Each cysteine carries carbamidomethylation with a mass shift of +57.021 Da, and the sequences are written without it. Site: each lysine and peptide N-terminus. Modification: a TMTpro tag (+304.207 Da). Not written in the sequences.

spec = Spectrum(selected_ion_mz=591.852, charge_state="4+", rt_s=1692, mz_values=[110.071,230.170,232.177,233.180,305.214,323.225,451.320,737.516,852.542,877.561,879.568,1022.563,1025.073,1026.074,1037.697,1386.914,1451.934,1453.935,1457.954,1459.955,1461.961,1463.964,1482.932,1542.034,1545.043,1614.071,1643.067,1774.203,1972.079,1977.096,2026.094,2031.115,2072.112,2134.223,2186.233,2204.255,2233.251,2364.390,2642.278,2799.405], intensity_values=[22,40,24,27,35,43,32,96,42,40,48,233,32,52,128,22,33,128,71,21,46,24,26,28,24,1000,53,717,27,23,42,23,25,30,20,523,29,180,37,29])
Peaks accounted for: 451.320 is y_1 +K, 737.516 is b_1 +K, 852.542 is b_2 +D, 2364.390 is precursor, 305.214 is cleaved tag
Best hit: KDQEGGEEKK 0.90
Molecular formula: C78[13C]28H178N18[15N]8O32
Monoisotopic mass: 2363.3803 Da
Matched intensity: 9%
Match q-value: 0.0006
From protein: Protein diaphanous homolog 1 (Diaph1, F1M775)
Location: 823-832
Neutral mass: 2363.379 Da

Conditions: This one is from Rattus norvegicus. Experimental condition: material: hippocampus; time: aged (70 weeks old at start); tmt mix: ethanol gavage and water gavage rats; fraction: 3. enzyme=trypsin. MS instrument: Q Exactive HF.